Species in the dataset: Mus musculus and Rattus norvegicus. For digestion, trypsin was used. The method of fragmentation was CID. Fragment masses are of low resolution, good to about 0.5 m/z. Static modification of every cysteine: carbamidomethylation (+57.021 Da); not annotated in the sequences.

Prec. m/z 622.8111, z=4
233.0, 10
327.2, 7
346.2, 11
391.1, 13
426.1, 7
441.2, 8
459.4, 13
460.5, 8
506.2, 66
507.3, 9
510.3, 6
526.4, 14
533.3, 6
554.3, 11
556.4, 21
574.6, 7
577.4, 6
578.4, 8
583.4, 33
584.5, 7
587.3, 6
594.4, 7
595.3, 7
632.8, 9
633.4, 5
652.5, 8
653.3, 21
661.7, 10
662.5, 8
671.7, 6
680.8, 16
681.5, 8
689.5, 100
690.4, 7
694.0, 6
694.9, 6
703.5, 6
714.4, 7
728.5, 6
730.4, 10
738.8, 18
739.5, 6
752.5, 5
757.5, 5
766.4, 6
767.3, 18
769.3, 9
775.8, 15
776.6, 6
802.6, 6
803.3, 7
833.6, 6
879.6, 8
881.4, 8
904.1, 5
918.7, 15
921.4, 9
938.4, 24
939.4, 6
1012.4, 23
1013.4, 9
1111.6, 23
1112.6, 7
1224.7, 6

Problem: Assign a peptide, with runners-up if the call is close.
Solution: TMIIYFDQVLVNIGNNFDSER
Match confidence: 99%

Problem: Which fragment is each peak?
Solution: y3 at 391.1 | y4 at 506.2 | y5 at 653.3 | y5++ at 327.2 | y6 at 767.3 | y7 at 881.4 | y8 at 938.4 | y9++ at 526.4 | y10++ at 583.4 | y11++ at 632.8 | y12++ at 689.5 | y13++ at 738.8 | b2 at 233.0 | b3 at 346.2 | b4 at 459.4 | b6 at 769.3 | b8 at 1012.4 | b9 at 1111.6 | b9++ at 556.4 | b10 at 1224.7 | b13++ at 775.8 | b16++ at 918.7 | y8-NH3 at 921.4 | y4 isotope at 507.3 | y8 isotope at 939.4 | b8 isotope at 1013.4 | b9 isotope at 1112.6

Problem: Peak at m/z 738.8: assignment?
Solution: That peak, m/z 738.8, is y13++: the last 13 residues (VLVNIGNNFDSER), charge 2+.

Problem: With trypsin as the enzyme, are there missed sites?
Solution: Zero.

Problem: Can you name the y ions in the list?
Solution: y3, y4, y5, y6, y7, y8, y9, y10, y11, y12 and y13.